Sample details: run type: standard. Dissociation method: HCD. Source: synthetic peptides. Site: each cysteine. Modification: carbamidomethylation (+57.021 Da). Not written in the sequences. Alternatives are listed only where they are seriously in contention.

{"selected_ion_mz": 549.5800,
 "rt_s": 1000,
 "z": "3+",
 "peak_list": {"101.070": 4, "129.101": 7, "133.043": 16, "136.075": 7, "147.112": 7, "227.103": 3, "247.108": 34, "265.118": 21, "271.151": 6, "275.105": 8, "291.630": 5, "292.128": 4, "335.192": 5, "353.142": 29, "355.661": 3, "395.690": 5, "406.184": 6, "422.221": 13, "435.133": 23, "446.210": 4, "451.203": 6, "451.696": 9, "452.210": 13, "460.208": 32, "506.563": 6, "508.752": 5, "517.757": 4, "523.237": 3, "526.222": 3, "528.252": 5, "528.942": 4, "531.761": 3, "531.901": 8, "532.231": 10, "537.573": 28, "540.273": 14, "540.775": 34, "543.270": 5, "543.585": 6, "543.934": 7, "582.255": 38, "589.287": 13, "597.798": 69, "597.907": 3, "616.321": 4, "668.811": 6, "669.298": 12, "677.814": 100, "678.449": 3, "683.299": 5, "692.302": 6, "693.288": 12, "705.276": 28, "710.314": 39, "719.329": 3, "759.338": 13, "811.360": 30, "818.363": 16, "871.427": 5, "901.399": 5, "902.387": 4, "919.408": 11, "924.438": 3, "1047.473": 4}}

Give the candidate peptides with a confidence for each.
1. EYCNRLTQCSSTK	0.99

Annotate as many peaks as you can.
147.112 is y1, 335.192 is y3, 422.221 is y4, 582.255 is y5, 291.630 is y5++, 710.314 is y6, 355.661 is y6++, 811.360 is y7, 406.184 is y7++, 924.438 is y8, 540.775 is y9++, 597.798 is y10++, 677.814 is y11++, 452.210 is y11+++, 759.338 is y12++, 506.563 is y12+++, 129.101 is y1-H2O, 692.302 is y6-H2O, 693.288 is y6-NH3, 589.287 is y10-NH3++, 668.811 is y11-H2O++, 669.298 is y11-NH3++, 275.105 is b2-H2O, 435.133 is b3-H2O, 705.276 is b5-H2O, 353.142 is b5-H2O++, 818.363 is b6-H2O, 919.408 is b7-H2O, 460.208 is b7-H2O++, 1047.473 is b8-H2O, 265.118 is a2, 543.585 is prec-H2O+++, 271.151 is internal NR, 101.070 is imm(Q), 133.043 is imm(C(cam)), 136.075 is imm(Y)